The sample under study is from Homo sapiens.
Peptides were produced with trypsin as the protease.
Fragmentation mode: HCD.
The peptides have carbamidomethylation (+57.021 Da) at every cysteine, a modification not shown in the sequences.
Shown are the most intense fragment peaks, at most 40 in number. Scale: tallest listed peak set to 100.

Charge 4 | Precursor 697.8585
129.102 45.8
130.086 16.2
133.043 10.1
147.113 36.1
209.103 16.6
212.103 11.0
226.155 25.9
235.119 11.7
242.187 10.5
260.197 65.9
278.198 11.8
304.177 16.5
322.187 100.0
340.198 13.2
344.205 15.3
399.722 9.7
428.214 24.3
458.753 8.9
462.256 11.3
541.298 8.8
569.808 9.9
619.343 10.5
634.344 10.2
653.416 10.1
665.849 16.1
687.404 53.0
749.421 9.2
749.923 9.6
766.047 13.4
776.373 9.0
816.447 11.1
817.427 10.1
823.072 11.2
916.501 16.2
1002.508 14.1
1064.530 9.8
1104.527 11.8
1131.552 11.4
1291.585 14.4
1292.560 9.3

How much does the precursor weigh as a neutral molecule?
2787.405 Da, from (m/z − 1.00728) × 4.

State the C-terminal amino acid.
K, lysine.

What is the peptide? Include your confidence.
LAHPNKPKDHVFLCEGEEPKSDLK
Match probability: 99%

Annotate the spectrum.
y1+ = 147.11 | y2+ = 260.20 | y4+ = 462.26 | y6+ = 687.40 | y6++ = 344.21 | y7+ = 816.45 | y9+ = 1002.51 | y10+ = 1131.55 | y11+ = 1291.59 | y13++ = 776.37 | y18++ = 1064.53 | b3+ = 322.19 | b10++ = 569.81 | b11++ = 619.34 | b13++ = 749.42 | y1-H2O+ = 129.10 | y1-NH3+ = 130.09 | y2-H2O+ = 242.19 | y7-H2O++ = 399.72 | b3-H2O+ = 304.18 | int(AH) = 209.10 | int(PN) = 212.10 | int(KP) = 226.16 | int(HP) = 235.12 | int(PNK) = 340.20 | int(PKSD) = 428.21 | int(PKSDL) = 541.30 | immonium C(cam) = 133.04 | b13++ isotope = 749.92